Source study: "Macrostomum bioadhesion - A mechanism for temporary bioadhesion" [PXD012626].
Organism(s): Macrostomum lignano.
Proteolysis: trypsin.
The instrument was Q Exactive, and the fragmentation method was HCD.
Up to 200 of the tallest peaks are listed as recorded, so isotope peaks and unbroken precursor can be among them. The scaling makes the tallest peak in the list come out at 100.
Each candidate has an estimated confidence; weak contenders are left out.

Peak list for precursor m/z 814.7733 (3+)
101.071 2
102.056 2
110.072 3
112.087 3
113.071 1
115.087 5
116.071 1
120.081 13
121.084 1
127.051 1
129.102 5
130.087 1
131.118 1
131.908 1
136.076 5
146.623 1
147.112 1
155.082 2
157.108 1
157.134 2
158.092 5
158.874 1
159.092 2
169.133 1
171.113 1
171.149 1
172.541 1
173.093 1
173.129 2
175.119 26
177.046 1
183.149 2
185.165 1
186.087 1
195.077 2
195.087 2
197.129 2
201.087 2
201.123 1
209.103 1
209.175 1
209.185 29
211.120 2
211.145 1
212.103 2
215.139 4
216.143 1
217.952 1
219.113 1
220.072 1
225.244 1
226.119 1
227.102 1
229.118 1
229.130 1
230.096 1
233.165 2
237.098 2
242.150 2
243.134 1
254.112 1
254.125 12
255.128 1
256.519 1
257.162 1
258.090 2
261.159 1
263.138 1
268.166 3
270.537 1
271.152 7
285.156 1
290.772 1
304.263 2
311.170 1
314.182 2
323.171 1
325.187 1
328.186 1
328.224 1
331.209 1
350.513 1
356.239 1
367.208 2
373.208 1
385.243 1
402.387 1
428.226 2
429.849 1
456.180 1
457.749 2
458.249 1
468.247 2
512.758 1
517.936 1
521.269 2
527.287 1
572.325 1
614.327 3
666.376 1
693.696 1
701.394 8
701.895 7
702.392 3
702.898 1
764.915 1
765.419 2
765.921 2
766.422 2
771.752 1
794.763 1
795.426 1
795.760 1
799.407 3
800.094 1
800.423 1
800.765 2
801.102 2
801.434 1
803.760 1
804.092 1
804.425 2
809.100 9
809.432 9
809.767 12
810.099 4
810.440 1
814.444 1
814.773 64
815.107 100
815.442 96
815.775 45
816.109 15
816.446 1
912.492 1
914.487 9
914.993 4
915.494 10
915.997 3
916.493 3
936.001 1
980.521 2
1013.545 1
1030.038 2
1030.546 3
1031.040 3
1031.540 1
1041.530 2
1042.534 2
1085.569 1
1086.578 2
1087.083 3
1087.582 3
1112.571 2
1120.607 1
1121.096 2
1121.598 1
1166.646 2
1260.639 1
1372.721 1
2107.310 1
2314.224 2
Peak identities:
- y1, 175.119
- y3, 331.209
- y8, 914.487
- y8^2, 457.749
- y12^2, 701.394
- y18^2, 1030.038
- y19^2, 1086.578
- b2, 271.152
- b5, 614.327
- b7, 799.407
- b8, 912.492
- b9, 1041.530
- b9^2, 521.269
- b10, 1112.571
- b12, 1372.721
- b13^2, 764.915
- y1-H2O, 157.108
- y1-NH3, 158.092
- y2-NH3, 257.162
- y3-NH3, 314.182
- y4-NH3, 428.226
- y10-NH3, 1166.646
- b2-NH3, 254.125
- b3-NH3, 367.208
- b9-NH3^2, 512.758
- a3, 356.239
- a9, 1013.545
- precursor-NH3^3, 809.100
- precursor^3, 814.773
- internal-EA-CO, 173.093
- internal-GQ, 186.087
- internal-LT-H2O, 197.129
- internal-EA, 201.087
- internal-LT, 215.139
- internal-AF, 219.113
- internal-PC[+57.0215]-CO, 230.096
- internal-FL-CO, 233.165
- internal-QL, 242.150
- internal-LE, 243.134
- internal-PC[+57.0215], 258.090
- internal-FL, 261.159
- imm Q, 101.071
- imm E, 102.056
- imm R-NH3, 112.087
- imm F, 120.081
- imm F iso1, 121.084
- internal-LT iso1, 216.143
- b2-NH3 iso1, 255.128
- y8^2 iso1, 458.249
- y12^2 iso1, 701.895
- y12^2 iso2, 702.392
- y12^2 iso3, 702.898
- b13^2 iso1, 765.419
- b13^2 iso2, 765.921
- b13^2 iso3, 766.422
- precursor-NH3^3 iso1, 809.432
- precursor-NH3^3 iso2, 809.767
- precursor-NH3^3 iso3, 810.099
- precursor^3 iso1, 815.107
- precursor^3 iso2, 815.442
- precursor^3 iso3, 815.775
- y8 iso1, 915.494
- y8 iso2, 916.493
- y18^2 iso1, 1030.546
- y18^2 iso2, 1031.040
- y18^2 iso3, 1031.540
- b9 iso1, 1042.534
- y19^2 iso1, 1087.083
- y19^2 iso2, 1087.582
Candidate: NRLTEGQLEAFLRPC[+57.0215]IVNGVR [0.99]
Mods: carbamidomethylation on C15
Chemical formula: C105H176N34O31S
Theoretical neutral mass: 2441.2961 Da
Precursor error: +0.8 ppm
Share of listed intensity explained: 75%
Cleavages seen: 11 of 20
Source protein: Uncharacterized protein (BOX15_Mlig031165g1, A0A267DNS2)
Protein positions: 24-44
Neutral mass: 2441.298 Da
Residues the ladder does not order: N1-R2, T4-E5, G6-Q7, F11-L12, P14-N18, G19-V20